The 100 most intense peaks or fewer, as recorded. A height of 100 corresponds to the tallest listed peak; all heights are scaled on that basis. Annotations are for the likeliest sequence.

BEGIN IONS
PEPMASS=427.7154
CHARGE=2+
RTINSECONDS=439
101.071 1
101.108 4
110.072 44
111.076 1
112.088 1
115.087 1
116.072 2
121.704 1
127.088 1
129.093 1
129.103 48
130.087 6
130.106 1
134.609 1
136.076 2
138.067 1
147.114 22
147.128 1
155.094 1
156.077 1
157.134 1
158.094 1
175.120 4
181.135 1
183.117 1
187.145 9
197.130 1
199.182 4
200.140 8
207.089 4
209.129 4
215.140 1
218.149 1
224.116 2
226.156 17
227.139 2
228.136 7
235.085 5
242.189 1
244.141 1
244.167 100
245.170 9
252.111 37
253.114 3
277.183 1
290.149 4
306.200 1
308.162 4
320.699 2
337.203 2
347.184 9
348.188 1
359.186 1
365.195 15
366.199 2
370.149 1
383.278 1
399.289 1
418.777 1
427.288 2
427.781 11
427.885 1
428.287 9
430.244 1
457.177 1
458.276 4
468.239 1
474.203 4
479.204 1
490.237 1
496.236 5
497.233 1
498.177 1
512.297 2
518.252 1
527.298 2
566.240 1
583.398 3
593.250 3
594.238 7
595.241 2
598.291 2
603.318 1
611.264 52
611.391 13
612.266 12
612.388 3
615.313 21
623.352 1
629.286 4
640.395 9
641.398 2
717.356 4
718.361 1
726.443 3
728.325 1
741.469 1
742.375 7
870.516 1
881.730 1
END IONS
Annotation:
| m/z | ion |
|---|---|
| 147.114 | y1 |
| 244.167 | y2 |
| 490.237 | y4 |
| 603.318 | y5 |
| 359.186 | y6 2+ |
| 252.111 | b2 |
| 365.195 | b3 |
| 496.236 | b4 |
| 611.264 | b5 |
| 129.103 | y1-H2O |
| 130.087 | y1-NH3 |
| 226.156 | y2-H2O |
| 227.139 | y2-NH3 |
| 235.085 | b2-NH3 |
| 347.184 | b3-H2O |
| 479.204 | b4-NH3 |
| 593.250 | b5-H2O |
| 594.238 | b5-NH3 |
| 224.116 | a2 |
| 337.203 | a3 |
| 468.239 | a4 |
| 200.140 | int NI-CO |
| 228.136 | int NI |
| 474.203 | int NIMD |
| 101.108 | imm K |
| 110.072 | imm H |
| 111.076 | imm H iso1 |
| 130.106 | y1-H2O iso1 |
| 245.170 | y2 iso1 |
| 253.114 | b2 iso1 |
| 348.188 | b3-H2O iso1 |
| 366.199 | b3 iso1 |
| 595.241 | b5-NH3 iso1 |
| 612.266 | b5 iso1 |
Rank 1: HNIMDPK, firm
Modified residues: none
Calculated mass: 853.4116 Da
Error: +5.4 ppm
Explained intensity: 71%
Precursor neutral mass: 853.416 Da
Residues the ladder does not order: none

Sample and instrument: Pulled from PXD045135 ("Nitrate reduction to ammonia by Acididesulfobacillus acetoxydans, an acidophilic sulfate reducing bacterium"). The sample was obtained from Acididesulfobacillus acetoxydans. The sample: strain: DSM 29876; material: cells; medium: anoxic basal medium with glycerol and yeast extract; time: mid-exponential phase; treatment: nitrate as electron acceptor (20 mM nitrate). Digestion was done with trypsin. Fragmentation was carried out by HCD, with Orbitrap Exploris 480 as the instrument.